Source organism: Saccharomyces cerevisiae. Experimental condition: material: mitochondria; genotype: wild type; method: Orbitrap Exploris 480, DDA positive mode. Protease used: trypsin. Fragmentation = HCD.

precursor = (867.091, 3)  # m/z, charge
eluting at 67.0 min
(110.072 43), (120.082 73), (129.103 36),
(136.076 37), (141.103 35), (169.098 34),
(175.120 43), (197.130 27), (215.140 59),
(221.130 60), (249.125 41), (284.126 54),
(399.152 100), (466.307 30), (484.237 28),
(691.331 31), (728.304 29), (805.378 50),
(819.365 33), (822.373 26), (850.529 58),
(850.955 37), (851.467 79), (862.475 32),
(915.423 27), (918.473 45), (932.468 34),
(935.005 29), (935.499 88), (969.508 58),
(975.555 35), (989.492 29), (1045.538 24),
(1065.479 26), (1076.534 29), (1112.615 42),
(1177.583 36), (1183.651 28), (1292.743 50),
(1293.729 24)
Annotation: y6 (691.331), y7 (805.378), y8 (918.473), y9 (989.492), y10 (1076.534), y11 (1177.583), b2 (249.125), b7 (819.365), b8 (932.468), b9 (1045.538), y1-H2O (129.103), b8-NH3 (915.423), a2 (221.130), immonium F (120.082)
Sequence: TFAQENQLLFTETSALNSENVDK, highly likely, 90%
Modifications: none
Monoisotopic mass: 2598.2449 Da
Cleavages seen: 10 of 22
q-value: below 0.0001
Species: Saccharomyces cerevisiae
Observed mass: 2598.251 Da
Order not shown by the fragments: T1-F2, A3-Q7, F10-E12, S18-K23